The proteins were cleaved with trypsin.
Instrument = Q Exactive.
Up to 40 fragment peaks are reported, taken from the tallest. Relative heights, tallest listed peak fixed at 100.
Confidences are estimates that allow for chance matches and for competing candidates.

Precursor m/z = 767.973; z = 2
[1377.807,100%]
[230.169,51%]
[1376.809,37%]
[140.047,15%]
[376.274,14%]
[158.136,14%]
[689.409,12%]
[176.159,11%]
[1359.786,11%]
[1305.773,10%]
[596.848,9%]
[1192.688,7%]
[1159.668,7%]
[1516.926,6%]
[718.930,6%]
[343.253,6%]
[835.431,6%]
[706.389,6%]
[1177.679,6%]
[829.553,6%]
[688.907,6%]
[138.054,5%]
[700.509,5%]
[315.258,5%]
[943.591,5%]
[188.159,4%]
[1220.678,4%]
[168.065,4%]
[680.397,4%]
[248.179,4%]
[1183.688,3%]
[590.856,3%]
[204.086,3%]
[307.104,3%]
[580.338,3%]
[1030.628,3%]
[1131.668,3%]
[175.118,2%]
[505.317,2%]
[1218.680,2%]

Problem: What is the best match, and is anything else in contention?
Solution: [TMT6plex]-IK[TMT6plex]ENSEK[TMT6plex] 98%

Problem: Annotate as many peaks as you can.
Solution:
376.27 y1
505.32 y2
706.39 y4
835.43 y5
1192.69 y6
596.85 y6 2+
343.25 b1
700.51 b2
829.55 b3
943.59 b4
1030.63 b5
1159.67 b6
580.34 b6 2+
315.26 a1
1131.67 a6
230.17 intact tag

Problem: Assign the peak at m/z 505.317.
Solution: The peak at m/z 505.317 comes from y2, that is, the last 2 residues (EK), charge 1+.

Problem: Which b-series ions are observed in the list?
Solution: b1, b2, b3, b4, b5 and b6.

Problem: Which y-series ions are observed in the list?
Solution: y1, y2, y4, y5 and y6.